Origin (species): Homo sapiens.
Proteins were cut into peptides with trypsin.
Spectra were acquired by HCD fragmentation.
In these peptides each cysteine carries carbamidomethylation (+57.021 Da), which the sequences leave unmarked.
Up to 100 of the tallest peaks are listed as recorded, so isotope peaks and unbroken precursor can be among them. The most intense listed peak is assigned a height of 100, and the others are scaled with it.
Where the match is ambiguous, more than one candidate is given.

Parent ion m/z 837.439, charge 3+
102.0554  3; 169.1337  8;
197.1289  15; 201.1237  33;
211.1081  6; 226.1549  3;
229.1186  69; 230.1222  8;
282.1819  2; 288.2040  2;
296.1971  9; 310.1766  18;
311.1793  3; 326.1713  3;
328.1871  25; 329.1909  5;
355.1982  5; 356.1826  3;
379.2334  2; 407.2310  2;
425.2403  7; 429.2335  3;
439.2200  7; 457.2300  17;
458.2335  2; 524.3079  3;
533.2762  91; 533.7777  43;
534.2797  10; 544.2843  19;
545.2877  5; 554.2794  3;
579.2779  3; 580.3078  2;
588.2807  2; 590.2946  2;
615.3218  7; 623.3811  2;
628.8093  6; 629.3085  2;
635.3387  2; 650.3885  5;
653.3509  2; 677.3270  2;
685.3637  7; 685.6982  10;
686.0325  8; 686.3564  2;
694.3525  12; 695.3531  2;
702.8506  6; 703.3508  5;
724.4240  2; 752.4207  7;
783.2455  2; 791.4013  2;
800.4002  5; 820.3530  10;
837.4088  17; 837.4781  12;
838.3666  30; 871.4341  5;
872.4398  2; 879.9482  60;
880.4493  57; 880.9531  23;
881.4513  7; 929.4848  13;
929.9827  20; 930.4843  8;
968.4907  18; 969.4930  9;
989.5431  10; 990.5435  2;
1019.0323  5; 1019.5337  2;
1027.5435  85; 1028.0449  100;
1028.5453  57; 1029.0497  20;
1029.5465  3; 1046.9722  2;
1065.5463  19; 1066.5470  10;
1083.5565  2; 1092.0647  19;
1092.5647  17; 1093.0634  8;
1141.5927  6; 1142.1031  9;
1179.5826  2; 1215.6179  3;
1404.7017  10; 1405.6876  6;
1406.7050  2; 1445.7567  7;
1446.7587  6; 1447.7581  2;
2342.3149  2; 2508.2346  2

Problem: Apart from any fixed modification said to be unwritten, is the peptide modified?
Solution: None.

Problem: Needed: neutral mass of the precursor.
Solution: The m/z less the proton mass (1.00728), all multiplied by 3, is 2509.295 Da.

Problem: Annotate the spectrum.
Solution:
544.2843 y5
615.3218 y6
686.3564 y7
800.4002 y8
871.4341 y9
968.4907 y10
1065.5463 y11
533.2762 y11(2+)
1179.5826 y12
590.2946 y12(2+)
1404.7017 y14
702.8506 y14(2+)
879.9482 y17(2+)
929.4848 y18(2+)
1027.5435 y20(2+)
1092.0647 y21(2+)
1141.5927 y22(2+)
229.1186 b2
328.1871 b3
457.2300 b4
554.2794 b5
653.3509 b6
752.4207 b7
1445.7567 b13
1019.0323 y20-NH3(2+)
1083.5565 y21-NH3(2+)
211.1081 b2-H2O
310.1766 b3-H2O
439.2200 b4-H2O
635.3387 b6-H2O
102.0554 a1
201.1237 a2
429.2335 a4
724.4240 a7
169.1337 PV-CO internal
197.1289 PV internal
226.1549 PK internal
296.1971 PVV internal
326.1713 VEP internal
355.1982 PKE internal
425.2403 VVEP internal
580.3078 PKEPQ internal
650.3885 PVVPKE internal
694.3525 PKEPQN internal
230.1222 b2 M+1
311.1793 b3-H2O M+1
329.1909 b3 M+1
458.2335 b4 M+1
533.7777 y11(2+) M+1
534.2797 y11(2+) M+2
545.2877 y5 M+1
695.3531 PKEPQN internal M+1
703.3508 y14(2+) M+1
872.4398 y9 M+1
880.4493 y17(2+) M+1
880.9531 y17(2+) M+2
881.4513 y17(2+) M+3
929.9827 y18(2+) M+1
930.4843 y18(2+) M+2
969.4930 y10 M+1
1019.5337 y20-NH3(2+) M+1
1028.0449 y20(2+) M+1
1028.5453 y20(2+) M+2
1029.0497 y20(2+) M+3
1066.5470 y11 M+1
1092.5647 y21(2+) M+1
1093.0634 y21(2+) M+2
1142.1031 y22(2+) M+1
1446.7587 b13 M+1
1447.7581 b13 M+2

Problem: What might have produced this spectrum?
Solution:
* EVVEPVVPKEPQNPPANAAPGSQR (0.99)

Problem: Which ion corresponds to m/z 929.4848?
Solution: The peak at m/z 929.4848 is assigned to y18(2+), which represents the last 18 residues (VPKEPQNPPANAAPGSQR), charge 2+.

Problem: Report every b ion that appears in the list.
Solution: b2, b3, b4, b5, b6, b7 and b13.

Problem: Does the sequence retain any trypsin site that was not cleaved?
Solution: Missed cleavages: 1; C-terminal to K9.

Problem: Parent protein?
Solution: Peroxisome proliferator-activated receptor gamma coactivator-related protein 1 (PPRC1, Q5VV67), residues 432 to 455.